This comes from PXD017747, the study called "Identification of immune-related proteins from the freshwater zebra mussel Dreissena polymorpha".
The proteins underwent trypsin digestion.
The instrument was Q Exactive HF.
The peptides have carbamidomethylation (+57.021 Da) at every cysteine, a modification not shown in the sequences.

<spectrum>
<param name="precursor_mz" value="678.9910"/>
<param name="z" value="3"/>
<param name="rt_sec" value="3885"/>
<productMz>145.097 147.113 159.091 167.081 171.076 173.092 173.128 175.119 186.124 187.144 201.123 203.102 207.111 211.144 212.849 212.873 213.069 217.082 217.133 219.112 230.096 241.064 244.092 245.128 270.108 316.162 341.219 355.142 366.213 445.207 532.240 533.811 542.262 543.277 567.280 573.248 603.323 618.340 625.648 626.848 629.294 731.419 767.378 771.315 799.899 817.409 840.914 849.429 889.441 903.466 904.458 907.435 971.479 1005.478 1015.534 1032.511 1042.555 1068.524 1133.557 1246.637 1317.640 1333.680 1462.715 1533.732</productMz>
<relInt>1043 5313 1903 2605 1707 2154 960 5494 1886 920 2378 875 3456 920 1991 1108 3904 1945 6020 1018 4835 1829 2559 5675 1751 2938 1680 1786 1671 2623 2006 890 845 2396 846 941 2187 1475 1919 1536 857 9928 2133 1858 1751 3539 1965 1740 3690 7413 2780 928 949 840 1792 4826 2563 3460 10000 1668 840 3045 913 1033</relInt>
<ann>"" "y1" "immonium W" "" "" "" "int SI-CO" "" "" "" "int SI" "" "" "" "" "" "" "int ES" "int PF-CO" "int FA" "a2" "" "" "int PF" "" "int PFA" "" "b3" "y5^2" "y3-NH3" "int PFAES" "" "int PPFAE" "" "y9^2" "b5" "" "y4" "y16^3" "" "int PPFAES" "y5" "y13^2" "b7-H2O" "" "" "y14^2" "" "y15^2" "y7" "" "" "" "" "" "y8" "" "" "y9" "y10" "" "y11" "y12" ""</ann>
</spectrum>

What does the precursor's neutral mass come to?
The value is 2033.951 Da, the product of (m/z − 1.00728) and 3.

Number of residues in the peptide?
Residue count: 17.

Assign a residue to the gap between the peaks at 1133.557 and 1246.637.
The spacing of 113.080 matches leucine or isoleucine (L/I), whose residue mass is 113.084.

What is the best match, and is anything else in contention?
CPPFAESITEGDIRWEK, firm, 99%